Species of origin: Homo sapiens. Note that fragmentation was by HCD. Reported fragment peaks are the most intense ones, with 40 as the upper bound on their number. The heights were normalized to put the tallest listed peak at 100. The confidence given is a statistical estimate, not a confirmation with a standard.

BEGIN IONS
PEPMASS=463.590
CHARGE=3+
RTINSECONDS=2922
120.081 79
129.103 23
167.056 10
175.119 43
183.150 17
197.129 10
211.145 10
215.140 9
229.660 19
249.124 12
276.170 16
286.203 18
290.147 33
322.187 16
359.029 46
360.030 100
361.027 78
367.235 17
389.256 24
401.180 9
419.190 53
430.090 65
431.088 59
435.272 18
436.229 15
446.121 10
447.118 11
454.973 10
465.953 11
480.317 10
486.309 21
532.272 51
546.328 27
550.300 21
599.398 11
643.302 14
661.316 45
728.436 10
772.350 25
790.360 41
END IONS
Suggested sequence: FKIPIEELEDR 90%
Elemental formula: C63H101N15O20; Theoretical neutral mass: 1387.7347 Da; Matched intensity: 45%; Backbone bonds with an ion: 9 of 10; Protein's organism: Homo sapiens; Order not fixed by the main ion series: F1-K2
Annotation:
ion	m/z
imm F	120.08
y1	175.12
IP-CO internal	183.15
IP internal	211.15
b2	276.17
y2	290.15
b3	389.26
y3-H2O	401.18
y3	419.19
b4	486.31
y4	532.27
b5	599.40
y5-H2O	643.30
y5	661.32
b6	728.44
y6-H2O	772.35
y6	790.36